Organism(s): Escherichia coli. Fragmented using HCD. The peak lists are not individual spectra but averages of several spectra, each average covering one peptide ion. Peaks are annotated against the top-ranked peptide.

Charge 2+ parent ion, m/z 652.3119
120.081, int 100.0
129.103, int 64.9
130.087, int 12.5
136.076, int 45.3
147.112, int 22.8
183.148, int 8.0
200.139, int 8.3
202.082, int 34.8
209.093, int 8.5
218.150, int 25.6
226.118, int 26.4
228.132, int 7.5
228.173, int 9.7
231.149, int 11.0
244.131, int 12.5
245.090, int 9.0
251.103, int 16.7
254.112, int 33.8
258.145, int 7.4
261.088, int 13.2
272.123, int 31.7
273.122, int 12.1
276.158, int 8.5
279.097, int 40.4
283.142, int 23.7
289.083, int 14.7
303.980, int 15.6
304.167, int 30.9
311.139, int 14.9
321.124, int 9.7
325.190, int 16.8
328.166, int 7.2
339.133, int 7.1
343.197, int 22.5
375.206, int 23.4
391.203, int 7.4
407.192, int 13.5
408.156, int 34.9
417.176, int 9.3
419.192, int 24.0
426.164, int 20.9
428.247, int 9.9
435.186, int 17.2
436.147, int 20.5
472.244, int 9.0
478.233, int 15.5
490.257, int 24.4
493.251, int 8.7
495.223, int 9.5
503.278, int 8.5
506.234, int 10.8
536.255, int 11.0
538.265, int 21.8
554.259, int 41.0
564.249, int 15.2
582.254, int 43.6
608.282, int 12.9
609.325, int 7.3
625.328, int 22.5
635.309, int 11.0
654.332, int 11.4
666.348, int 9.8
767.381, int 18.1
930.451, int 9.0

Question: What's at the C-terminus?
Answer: That is lysine (K).

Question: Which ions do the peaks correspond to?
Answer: 147.112 [y1], 276.158 [y2], 503.278 [y5], 666.348 [y6], 767.381 [y7], 930.451 [y8], 202.082 [b2], 273.122 [b3], 129.103 [y1-H2O], 130.087 [y1-NH3], 258.145 [y2-H2O], 428.247 [y4-H2O], 375.206 [y7-H2O++], 136.076 [immonium Y]

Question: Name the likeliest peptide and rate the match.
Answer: SNATYTYGAVEK (0.99)

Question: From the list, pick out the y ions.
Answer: y1, y2, y5, y6, y7 and y8.

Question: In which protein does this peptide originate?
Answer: Uncharacterized protein YdjY (ydjY, P76220), residues 186 to 197.

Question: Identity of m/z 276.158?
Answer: Peak m/z 276.158 -> y2: the last 2 residues (EK), charge 1+.